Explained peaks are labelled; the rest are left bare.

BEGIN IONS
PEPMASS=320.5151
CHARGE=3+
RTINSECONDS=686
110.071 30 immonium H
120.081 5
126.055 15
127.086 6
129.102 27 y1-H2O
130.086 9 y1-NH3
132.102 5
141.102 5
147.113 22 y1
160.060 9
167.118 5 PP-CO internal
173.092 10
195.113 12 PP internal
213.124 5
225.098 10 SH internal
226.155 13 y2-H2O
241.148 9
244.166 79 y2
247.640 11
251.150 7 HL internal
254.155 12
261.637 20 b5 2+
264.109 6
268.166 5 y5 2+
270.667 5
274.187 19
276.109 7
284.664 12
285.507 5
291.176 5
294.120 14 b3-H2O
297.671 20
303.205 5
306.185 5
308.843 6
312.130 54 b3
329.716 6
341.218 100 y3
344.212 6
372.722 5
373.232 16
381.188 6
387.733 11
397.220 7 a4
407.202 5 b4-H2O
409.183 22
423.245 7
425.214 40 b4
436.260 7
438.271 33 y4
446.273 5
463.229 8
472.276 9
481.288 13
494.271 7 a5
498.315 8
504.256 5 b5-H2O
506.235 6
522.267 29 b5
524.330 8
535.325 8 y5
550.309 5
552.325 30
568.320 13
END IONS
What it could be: {"SSHLPPPPK": 0.99}
Chemical formula: C44H70N12O12
Theoretical neutral mass: 958.5236 Da
Cleavages seen: 6 of 8
Protein: Protein PRRC2C (PRRC2C, Q9Y520)
Taxon: Homo sapiens
Precursor neutral mass: 958.523 Da
Residues whose order the peaks leave open: S1-H3

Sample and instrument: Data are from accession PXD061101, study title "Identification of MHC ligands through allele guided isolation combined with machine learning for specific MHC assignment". The sample was taken from Homo sapiens. Conditions of this sample: strain: LP-1; material: cell line MHC class I immunopeptides; extract: 50% acetonitrile C18 elution. The peptides were not produced by a protease digestion step. Tandem mass spectra were obtained on Q Exactive by means of HCD fragmentation.